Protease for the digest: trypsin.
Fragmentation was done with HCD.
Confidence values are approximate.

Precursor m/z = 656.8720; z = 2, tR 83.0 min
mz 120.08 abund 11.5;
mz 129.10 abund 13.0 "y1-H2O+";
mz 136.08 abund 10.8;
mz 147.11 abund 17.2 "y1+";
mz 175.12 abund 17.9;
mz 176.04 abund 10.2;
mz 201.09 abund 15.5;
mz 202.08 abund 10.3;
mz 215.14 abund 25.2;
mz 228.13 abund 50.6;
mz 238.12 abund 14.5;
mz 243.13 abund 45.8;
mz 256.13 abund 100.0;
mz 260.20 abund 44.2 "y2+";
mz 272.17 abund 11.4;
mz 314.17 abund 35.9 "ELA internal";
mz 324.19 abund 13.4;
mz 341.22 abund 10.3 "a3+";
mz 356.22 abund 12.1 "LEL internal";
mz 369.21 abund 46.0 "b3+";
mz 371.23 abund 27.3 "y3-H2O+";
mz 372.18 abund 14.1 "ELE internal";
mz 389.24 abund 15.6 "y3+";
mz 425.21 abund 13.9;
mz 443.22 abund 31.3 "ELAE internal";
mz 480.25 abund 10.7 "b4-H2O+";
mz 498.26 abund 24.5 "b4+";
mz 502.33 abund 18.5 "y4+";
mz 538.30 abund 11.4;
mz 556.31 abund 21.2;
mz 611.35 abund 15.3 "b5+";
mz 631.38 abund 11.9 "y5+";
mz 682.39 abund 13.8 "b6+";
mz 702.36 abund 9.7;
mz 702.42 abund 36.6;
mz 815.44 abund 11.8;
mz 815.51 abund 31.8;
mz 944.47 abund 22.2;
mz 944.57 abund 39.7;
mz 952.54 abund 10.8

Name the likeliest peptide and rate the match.
  [Acetyl]-NLVELAELELK, 0.95